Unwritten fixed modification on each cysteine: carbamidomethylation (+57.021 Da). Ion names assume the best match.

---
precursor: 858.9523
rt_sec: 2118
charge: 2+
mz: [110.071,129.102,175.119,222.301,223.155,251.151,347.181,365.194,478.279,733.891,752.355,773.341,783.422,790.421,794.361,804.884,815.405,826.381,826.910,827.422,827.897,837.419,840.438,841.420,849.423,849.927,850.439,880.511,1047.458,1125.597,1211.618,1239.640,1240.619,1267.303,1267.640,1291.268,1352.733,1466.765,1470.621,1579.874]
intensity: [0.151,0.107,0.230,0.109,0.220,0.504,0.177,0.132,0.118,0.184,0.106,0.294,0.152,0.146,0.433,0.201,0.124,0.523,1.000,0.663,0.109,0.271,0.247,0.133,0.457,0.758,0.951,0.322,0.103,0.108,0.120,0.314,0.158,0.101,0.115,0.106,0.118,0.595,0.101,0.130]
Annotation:
175.119: y1 +R
880.511: y7
1125.597: y9 +NM
1239.640: y10 +N
1352.733: y11 +I
1466.765: y12 +N
733.891: y12^2
1579.874: y13 +L
790.421: y13^2
251.151: b2 +HL
365.194: b3 +N
478.279: b4 +I
837.419: b7 +NNM
1267.640: b11
347.181: b3-H2O
223.155: a2
850.439: precursor-NH3^2
110.071: imm(H)
Ranking:
- HLNINNMPVYAFKR (confident)
Chemical formula: C78H121N23O19S
Theoretical neutral mass: 1715.8930 Da
Precursor error: -1.7 ppm
Matched intensity: 44%
Backbone bonds with an ion: 8 of 13
Precursor neutral mass: 1715.890 Da
Order taken from the database: N6-M7, P8-A11, F12-K13

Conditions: Sample details: run type: standard. Tandem mass spectra were obtained by HCD. Material: synthetic peptides.